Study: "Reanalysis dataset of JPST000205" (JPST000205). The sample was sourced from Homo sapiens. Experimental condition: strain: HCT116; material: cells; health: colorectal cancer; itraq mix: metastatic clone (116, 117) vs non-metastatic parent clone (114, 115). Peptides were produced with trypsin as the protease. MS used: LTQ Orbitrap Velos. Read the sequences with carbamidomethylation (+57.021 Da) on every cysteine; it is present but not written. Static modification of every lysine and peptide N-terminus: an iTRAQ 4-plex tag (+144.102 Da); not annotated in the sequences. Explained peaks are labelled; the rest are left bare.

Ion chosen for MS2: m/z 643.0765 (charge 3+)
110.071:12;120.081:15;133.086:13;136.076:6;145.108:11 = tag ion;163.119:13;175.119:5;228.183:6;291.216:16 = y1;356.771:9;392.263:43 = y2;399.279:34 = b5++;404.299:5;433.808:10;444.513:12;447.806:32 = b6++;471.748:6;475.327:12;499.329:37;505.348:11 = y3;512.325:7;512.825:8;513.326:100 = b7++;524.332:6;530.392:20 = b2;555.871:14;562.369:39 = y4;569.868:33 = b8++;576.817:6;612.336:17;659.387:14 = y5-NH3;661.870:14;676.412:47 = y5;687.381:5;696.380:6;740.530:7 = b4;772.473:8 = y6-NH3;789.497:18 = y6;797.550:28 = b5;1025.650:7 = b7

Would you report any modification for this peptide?
No.

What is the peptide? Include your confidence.
IKPLGPMLLNGLTK
Assignment confidence: almost certain
Could also be: none found

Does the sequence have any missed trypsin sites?
None.

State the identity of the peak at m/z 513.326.
The peak at m/z 513.326 comes from b7++, that is, the first 7 residues (IKPLGPM), charge 2+.

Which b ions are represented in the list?
b2, b4, b5, b6, b7 and b8.

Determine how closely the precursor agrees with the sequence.
Taking 643.0761 as the calculated m/z, the error equals +0.6 ppm.